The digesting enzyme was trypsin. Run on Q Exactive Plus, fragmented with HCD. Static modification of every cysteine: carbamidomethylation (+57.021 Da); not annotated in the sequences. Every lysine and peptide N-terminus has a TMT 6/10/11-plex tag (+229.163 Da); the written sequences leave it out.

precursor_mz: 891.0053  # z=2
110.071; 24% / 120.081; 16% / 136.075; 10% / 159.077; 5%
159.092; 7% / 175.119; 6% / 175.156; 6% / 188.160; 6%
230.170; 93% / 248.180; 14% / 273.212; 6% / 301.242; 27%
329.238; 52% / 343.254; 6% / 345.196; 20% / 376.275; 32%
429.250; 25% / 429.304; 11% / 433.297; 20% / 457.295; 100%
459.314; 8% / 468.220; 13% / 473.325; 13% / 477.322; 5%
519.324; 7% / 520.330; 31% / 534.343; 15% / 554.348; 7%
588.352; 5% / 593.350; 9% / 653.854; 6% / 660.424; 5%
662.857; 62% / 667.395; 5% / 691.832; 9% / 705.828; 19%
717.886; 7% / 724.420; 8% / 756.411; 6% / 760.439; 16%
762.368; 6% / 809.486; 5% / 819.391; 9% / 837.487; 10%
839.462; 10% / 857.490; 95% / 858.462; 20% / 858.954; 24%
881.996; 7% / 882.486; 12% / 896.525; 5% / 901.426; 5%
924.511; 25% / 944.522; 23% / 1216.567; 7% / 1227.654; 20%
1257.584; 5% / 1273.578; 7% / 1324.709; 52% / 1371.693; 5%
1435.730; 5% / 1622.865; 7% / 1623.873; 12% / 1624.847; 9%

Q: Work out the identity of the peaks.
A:
376.275	y1 +K
477.322	y2 +T
534.343	y3 +G
760.439	y5 +PE
857.490	y6 +P
429.250	y6++
944.522	y7 +S
1227.654	y9 +PW
1324.709	y10 +P
662.857	y10++
329.238	b1 +V
457.295	b2 +Q
554.348	b3 +P
837.487	b5 +PW
924.511	b6 +S
459.314	y2-H2O
653.854	y10-H2O++
1435.730	y11-NH3
717.886	y11-H2O++
301.242	a1
429.304	a2
809.486	a5
881.996	p-H2O++
882.486	p-NH3++
159.077	int. GT
468.220	int. PPWS
159.092	imm. W
230.170	intact tag

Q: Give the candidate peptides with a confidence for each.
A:
- VQPPWSPPEGTK (secure)